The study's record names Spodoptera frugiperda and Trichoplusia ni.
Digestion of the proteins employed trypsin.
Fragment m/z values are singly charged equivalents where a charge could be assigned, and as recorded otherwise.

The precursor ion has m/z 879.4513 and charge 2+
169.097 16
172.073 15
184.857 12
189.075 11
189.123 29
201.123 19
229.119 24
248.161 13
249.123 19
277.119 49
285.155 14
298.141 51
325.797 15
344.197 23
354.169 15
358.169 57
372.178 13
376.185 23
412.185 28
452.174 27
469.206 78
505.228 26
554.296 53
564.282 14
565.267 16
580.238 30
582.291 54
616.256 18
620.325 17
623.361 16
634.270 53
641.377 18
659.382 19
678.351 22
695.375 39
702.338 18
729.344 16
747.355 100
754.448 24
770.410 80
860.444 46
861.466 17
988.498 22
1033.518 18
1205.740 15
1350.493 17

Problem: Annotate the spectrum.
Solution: y2 +IG at 189.123, y8 at 770.410, b2 +EF at 277.119, b3 +V at 376.185, b4 +E at 505.228, b5 +E at 634.270, b6 +L at 747.355, b7 +L at 860.444, b8 +Q at 988.498, b5-H2O at 616.256, b6-H2O at 729.344, a2 at 249.123, int(PA) at 169.097, int(NG) at 172.073, int(VE-CO) at 201.123, int(VE) at 229.119, int(NGL) at 285.155, int(PAE) at 298.141, int(EEL) at 372.178, int(PAEN) at 412.185, int(PAENG) at 469.206, int(PAENGL) at 582.291

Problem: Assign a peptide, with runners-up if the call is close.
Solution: EFVEELLQPAENGLIG (very high)

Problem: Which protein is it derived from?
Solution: Glucose 1,6-bisphosphate synthase (LOC113497187, A0A7E5VVP9, Trichoplusia ni), residues 594 to 609.